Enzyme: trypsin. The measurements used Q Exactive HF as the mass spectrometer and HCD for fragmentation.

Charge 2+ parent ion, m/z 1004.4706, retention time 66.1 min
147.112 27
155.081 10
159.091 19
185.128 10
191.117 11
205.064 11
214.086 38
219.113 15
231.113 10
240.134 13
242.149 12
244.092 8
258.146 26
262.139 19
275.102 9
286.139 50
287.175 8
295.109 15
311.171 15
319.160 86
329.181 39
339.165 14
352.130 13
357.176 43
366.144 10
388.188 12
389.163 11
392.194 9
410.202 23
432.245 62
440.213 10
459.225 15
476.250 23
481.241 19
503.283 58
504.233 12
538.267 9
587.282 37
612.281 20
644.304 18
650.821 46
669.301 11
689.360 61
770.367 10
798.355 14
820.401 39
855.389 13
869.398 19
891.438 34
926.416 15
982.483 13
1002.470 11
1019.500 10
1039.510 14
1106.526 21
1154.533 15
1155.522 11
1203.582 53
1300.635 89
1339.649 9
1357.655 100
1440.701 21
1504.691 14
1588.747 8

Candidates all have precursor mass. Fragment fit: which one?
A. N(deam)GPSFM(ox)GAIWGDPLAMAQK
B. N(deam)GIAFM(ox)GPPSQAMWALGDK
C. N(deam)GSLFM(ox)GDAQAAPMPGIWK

B fits best. b and y ions with a match: 1 for A, 17 for B and 1 for C.

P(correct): 95%
What each peak is: 147.112 y1, 155.081 internal GP, 159.091 imm. W, 185.128 internal IA, 191.117 internal AF-CO, 205.064 internal M(ox)G, 219.113 internal AF, 242.149 internal GIA, 258.146 a3, 262.139 y2, 286.139 b3, 295.109 internal FM(ox), 319.160 y3, 329.181 a4, 339.165 b4-H2O, 352.130 internal FM(ox)G, 357.176 b4, 389.163 internal AMW, 410.202 internal PPSQ, 432.245 y4, 481.241 internal PPSQA, 503.283 y5, 587.282 b6-CH4SO, 612.281 internal PPSQAM, 644.304 b7-CH4SO, 650.821 y12++, 689.360 y6, 820.401 y7, 891.438 y8, 1002.470 y9-NH3, 1019.500 y9, 1106.526 y10, 1203.582 y11, 1300.635 y12, 1339.649 y13-H2O, 1357.655 y13, 1440.701 y14-CH4SO, 1504.691 y14